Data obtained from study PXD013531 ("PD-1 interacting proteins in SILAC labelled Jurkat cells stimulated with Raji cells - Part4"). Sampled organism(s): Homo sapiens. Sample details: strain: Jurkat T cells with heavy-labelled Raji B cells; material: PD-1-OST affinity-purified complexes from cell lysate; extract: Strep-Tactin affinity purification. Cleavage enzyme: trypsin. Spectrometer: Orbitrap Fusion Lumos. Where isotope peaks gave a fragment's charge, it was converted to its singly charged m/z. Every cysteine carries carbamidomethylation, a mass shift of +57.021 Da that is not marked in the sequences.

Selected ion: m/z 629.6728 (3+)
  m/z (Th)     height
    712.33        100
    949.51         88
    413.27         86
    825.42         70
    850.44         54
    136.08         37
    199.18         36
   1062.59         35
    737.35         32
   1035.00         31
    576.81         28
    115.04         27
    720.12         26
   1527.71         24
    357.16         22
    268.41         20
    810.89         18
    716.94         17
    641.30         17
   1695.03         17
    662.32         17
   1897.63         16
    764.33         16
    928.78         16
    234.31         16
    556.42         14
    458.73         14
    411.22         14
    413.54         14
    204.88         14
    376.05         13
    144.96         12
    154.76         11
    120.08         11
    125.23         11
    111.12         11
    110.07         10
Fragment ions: y5 = 641.30; y6 = 712.33; y7 = 825.42; b6 = 737.35; b7 = 850.44; b8 = 949.51; b9 = 1062.59
Best match: K[Label:13C(6)15N(2)]EQDDLLVLLADQDQK[Label:13C(6)15N(2)] [90%]
Mods: a heavy SILAC label on K1 and a heavy SILAC label on K16
Molecular formula: C68[13C]12H135N17[15N]4O30
Error: -0.1 ppm
Matched intensity: 39%
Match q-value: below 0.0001
Source protein: General vesicular transport factor p115 (USO1, O60763)
Location: 904-919
Species: Homo sapiens
Stretches of unproven order: K1-L6, D12-K16